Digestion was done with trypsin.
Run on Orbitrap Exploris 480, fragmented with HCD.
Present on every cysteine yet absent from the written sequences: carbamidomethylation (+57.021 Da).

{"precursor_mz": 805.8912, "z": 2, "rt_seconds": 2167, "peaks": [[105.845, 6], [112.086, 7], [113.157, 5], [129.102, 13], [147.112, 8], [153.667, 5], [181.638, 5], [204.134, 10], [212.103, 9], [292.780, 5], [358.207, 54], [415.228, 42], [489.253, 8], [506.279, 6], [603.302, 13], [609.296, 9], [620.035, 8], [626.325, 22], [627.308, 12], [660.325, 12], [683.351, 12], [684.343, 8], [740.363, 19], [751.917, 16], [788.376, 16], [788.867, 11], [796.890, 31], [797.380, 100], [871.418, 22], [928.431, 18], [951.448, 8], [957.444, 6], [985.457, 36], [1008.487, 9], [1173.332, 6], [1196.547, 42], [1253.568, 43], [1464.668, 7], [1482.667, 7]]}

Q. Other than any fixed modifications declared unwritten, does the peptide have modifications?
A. No, none.

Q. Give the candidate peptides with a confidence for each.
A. RFGQNGPNGGPNGPGGK 99%

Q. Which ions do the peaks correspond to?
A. 112.086 (imm(R-NH3)); 129.102 (y1-H2O); 147.112 (y1); 204.134 (y2); 212.103 (internal PN); 358.207 (y4); 415.228 (y5); 489.253 (b4); 603.302 (b5); 609.296 (y7-NH3); 626.325 (y7); 660.325 (b6); 683.351 (y8); 740.363 (y9); 796.890 (prec-H2O 2+); 797.380 (prec-NH3 2+); 871.418 (b8); 928.431 (b9); 951.448 (y11); 985.457 (b10); 1008.487 (y12); 1196.547 (b12); 1253.568 (b13); 1464.668 (b16)

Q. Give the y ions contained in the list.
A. y1, y2, y4, y5, y7, y8, y9, y11 and y12.

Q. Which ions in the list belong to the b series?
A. b4, b5, b6, b8, b9, b10, b12, b13 and b16.